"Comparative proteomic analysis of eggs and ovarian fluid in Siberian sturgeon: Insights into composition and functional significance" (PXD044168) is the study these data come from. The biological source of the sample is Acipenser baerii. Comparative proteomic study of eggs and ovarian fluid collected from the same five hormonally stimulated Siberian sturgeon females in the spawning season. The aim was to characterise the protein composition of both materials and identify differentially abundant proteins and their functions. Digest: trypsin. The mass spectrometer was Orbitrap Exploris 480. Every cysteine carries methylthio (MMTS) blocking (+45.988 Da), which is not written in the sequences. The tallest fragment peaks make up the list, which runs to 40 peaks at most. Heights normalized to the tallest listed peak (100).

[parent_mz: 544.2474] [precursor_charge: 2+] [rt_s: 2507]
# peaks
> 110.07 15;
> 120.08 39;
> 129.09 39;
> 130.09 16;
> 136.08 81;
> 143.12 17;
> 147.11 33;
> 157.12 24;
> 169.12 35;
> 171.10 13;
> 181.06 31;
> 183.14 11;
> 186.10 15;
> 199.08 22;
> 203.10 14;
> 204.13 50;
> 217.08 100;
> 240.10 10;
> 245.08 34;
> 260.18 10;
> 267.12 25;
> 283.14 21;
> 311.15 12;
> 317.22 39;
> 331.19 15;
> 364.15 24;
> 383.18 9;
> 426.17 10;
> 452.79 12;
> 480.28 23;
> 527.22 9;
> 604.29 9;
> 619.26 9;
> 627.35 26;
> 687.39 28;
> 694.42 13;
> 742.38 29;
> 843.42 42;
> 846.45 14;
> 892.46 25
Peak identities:
147.11: y1 +K
204.13: y2 +G
317.22: y3 +L
480.28: y4 +Y
627.35: y5 +F
742.38: y6 +D
843.42: y7 +T
245.08: b2 +DE
217.08: a2
364.15: int(TDF)
426.17: int(DFY)
527.22: int(TDFY)
120.08: Imm-F
136.08: Imm-Y
Candidate: DETDFYLGK (90%)
Chemical formula: C49H70N10O18; Calculated monoisotopic mass: 1086.4870 Da; Mass error: -6.2 ppm; Observed mass: 1086.480 Da; Order not fixed by the main ion series: D1-E2